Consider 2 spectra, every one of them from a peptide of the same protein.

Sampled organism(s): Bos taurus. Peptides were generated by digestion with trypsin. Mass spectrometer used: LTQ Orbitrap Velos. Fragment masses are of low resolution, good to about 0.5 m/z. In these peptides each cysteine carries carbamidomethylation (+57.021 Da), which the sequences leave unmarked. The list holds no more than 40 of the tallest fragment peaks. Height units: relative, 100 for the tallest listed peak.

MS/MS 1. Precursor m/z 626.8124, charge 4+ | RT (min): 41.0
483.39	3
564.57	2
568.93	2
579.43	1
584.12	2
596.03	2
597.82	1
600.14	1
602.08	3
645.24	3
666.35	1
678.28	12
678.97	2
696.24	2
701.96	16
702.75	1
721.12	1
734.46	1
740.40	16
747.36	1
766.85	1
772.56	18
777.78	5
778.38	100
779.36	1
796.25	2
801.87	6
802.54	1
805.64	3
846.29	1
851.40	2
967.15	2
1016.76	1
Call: TANDAVELHIKNVQHSDQGHYK
Match confidence: almost certain, 99%
Annotated peaks:
483.39	3	?
564.57	2	?
568.93	2	?
579.43	1	?
584.12	2	?
596.03	2	?
597.82	1	?
600.14	1	?
602.08	3	y15+++
645.24	3	?
666.35	1	?
678.28	12	y17+++
678.97	2	?
696.24	2	?
701.96	16	y18+++
702.75	1	?
721.12	1	?
734.46	1	?
740.40	16	y19+++
747.36	1	?
766.85	1	?
772.56	18	?
777.78	5	y13++
778.38	100	y20+++
779.36	1	?
796.25	2	?
801.87	6	y21+++
802.54	1	?
805.64	3	?
846.29	1	?
851.40	2	?
967.15	2	?
1016.76	1	?

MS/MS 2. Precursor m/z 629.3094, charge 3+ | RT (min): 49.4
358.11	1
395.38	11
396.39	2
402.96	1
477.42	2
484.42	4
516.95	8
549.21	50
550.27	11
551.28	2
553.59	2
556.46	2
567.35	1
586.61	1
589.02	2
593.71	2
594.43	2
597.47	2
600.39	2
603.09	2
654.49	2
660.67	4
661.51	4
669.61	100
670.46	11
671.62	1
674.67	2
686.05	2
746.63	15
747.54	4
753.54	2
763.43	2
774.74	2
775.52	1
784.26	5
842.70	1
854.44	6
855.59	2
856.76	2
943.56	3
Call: YRGGDVRLDTVGSDGYR
Match confidence: almost certain, 99%
Annotated peaks:
358.11	1	?
395.38	11	y3
396.39	2	y3 13C
402.96	1	?
477.42	2	?
484.42	4	?
516.95	8	b9++
549.21	50	b5
550.27	11	b5 13C
551.28	2	?
553.59	2	?
556.46	2	?
567.35	1	?
586.61	1	?
589.02	2	?
593.71	2	?
594.43	2	?
597.47	2	y5
600.39	2	?
603.09	2	?
654.49	2	y6
660.67	4	?
661.51	4	?
669.61	100	y12++
670.46	11	?
671.62	1	?
674.67	2	?
686.05	2	?
746.63	15	b14++ or y14-H2O++
747.54	4	?
753.54	2	?
763.43	2	?
774.74	2	?
775.52	1	?
784.26	5	y15++
842.70	1	?
854.44	6	y8
855.59	2	y8 13C
856.76	2	?
943.56	3	?

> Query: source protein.
Prostaglandin F2 receptor negative regulator (PTGFRN, F1MT41).

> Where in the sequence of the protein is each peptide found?
TANDAVELHIKNVQHSDQGHYK (97-118), YRGGDVRLDTVGSDGYR (215-231).

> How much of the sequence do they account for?
That is 39 of 879 residues, so 4%.